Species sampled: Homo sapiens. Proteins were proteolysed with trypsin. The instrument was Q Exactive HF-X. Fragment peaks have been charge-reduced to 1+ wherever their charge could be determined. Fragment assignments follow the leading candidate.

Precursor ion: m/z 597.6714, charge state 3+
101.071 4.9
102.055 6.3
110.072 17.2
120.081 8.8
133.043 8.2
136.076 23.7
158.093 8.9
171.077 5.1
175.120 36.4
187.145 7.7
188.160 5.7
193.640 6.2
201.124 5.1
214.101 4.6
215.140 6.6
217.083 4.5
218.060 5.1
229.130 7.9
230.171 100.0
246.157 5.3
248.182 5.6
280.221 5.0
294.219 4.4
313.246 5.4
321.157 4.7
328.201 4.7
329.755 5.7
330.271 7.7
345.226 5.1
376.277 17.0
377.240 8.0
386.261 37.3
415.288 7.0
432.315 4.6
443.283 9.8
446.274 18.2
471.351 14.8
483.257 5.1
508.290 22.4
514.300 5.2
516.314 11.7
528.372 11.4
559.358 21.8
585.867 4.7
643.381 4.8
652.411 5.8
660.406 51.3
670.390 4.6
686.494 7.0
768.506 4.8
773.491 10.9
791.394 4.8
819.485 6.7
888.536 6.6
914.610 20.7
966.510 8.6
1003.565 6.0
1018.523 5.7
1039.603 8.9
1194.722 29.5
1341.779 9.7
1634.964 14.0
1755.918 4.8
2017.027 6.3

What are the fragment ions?
175.120 y1, 246.157 y2, 345.226 y3, 446.274 y4, 559.358 y5, 660.406 y6, 773.491 y7, 471.351 b2, 528.372 b3, 1018.523 b7, 158.093 y1-NH3, 229.130 y2-NH3, 328.201 y3-NH3, 643.381 y6-NH3, 670.390 b4-H2O, 133.043 immonium C(cam), 230.171 intact tag

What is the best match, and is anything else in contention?
  IK(tmt)GC(cam)TDNLTLTVAR (almost certain, 99%)

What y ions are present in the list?
y1, y2, y3, y4, y5, y6 and y7.

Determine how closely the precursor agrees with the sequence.
Calc. m/z 597.6714, error 0.0 ppm.

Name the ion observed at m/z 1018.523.
mz=1018.523; ion=b7; description=the first 7 residues (IKGCTDN), charge 1+